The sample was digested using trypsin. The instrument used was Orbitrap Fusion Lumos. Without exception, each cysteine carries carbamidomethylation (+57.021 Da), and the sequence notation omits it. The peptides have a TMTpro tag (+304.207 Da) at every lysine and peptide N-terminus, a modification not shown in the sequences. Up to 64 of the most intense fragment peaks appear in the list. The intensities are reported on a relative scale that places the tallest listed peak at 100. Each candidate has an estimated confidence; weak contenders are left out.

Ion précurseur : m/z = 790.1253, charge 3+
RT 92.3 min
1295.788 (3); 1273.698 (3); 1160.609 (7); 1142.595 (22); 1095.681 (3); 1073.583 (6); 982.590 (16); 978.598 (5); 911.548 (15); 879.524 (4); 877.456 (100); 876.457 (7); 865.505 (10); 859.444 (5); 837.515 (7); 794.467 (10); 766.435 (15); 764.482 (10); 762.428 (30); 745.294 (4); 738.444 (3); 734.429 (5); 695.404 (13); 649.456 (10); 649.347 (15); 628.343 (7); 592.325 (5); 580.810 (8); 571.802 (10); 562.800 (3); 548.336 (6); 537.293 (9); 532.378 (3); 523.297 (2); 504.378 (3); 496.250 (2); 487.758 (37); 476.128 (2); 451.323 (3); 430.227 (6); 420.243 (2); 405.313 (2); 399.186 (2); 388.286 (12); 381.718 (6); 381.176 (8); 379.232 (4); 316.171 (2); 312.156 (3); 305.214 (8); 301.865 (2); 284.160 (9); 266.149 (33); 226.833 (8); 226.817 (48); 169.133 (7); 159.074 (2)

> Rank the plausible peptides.
DATGIDPVSLIAFDKVV
ID confidence: 99%

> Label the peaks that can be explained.
int. PVS-H2O (266.15), int. PVS (284.16), intact tag (305.21), int. DPV (312.16), int. DPVS (399.19), b1 (420.24), int. KV (532.38), y7^2+ (548.34), b3 (592.33), b4 (649.35), y3 (649.46), int. FDK (695.40), b5 (762.43), y4 (764.48), int. AFDK (766.44), int. FDKV (794.47), b6-H2O (859.44), b6 (877.46), y5 (911.55), y6 (982.59), b8 (1073.58), y7 (1095.68), b9-H2O (1142.60), b9 (1160.61), b10 (1273.70), y9 (1295.79)

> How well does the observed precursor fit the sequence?
The calculated m/z is 790.1255, so the error is -0.2 ppm.

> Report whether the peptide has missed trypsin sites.
The peptide has 1, after K15.

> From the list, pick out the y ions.
y3, y4, y5, y6, y7 and y9.

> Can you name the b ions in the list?
b1, b3, b4, b5, b6, b8, b9 and b10.